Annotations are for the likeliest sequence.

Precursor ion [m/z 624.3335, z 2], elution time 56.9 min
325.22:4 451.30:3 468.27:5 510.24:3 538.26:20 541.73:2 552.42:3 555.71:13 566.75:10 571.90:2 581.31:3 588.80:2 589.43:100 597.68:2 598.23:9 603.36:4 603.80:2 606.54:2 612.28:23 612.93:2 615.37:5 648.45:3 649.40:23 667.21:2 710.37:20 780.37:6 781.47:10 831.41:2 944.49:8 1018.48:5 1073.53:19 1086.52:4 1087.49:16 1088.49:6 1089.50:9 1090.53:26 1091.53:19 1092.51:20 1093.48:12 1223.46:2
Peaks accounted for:
m/z 325.22: y5-H2O²⁺
m/z 468.27: b1
m/z 538.26: y4
m/z 581.31: b2
m/z 615.37: precursor-H2O²⁺
m/z 710.37: b3
m/z 780.37: y6
m/z 781.47: b4
m/z 944.49: b5
m/z 1073.53: b6
Interpretation: [TMTpro]-YIEAYER 99%
Modifications: a TMTpro tag on the N-terminus | Formula: C51[13C]7H87N11[15N]2O17 | Error: +0.5 ppm | Backbone bonds with an ion: 6 of 6 | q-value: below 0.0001 | Protein match: Phosphoribosylaminoimidazole-succinocarboxamide synthase (purC, A0A291QAU1) | Location: 286-292 | Species: Streptomyces formicae | Observed mass: 1246.652 Da

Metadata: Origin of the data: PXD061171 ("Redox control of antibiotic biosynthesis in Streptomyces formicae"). The biological source of the sample is Streptomyces formicae. Proteins were digested with trypsin. Fragmentation by CID; spectra measured on Orbitrap Eclipse. Fragment masses are of low resolution, good to about 0.5 m/z.